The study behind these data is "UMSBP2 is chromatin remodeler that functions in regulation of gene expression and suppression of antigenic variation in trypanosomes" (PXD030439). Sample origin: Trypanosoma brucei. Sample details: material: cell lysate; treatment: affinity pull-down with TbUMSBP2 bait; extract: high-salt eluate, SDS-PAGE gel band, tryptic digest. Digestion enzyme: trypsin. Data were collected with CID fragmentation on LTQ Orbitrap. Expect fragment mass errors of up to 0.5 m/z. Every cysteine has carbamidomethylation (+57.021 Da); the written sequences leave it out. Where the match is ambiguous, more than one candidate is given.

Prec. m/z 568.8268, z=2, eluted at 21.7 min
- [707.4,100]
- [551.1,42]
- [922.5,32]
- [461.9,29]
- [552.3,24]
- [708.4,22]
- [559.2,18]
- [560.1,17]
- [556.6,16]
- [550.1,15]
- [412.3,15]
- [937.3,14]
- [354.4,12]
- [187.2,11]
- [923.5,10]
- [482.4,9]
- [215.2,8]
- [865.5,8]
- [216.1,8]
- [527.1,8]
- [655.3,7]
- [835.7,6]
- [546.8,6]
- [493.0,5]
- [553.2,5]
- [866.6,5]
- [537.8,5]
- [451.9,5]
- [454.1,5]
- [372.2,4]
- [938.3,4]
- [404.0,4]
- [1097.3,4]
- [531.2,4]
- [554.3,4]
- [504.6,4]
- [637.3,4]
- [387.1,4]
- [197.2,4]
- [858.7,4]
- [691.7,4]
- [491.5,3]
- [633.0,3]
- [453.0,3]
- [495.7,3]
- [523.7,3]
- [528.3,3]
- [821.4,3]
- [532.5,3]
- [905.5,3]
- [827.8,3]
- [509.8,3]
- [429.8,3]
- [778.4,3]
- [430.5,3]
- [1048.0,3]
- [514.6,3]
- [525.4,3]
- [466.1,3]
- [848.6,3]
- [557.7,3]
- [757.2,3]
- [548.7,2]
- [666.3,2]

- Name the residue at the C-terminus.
  Arginine, written R.

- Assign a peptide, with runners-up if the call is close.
  1. TISQPQPLPR | 99%

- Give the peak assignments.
  y4 482.4, y6 707.4, y6++ 354.4, y8 922.5, y8++ 461.9, b2 215.2, b6 655.3, b8 865.5, y8-NH3 905.5, b2-H2O 197.2, b4-H2O 412.3, b6-H2O 637.3, b8-NH3 848.6, a2 187.2, y6 M+1 708.4, b8 M+1 866.6, y8 M+1 923.5

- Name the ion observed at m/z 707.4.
  m/z 707.4 corresponds to y6, i.e. the last 6 residues (PQPLPR), charge 1+.

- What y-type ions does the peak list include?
  y4, y6 and y8.

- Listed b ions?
  b2, b6 and b8.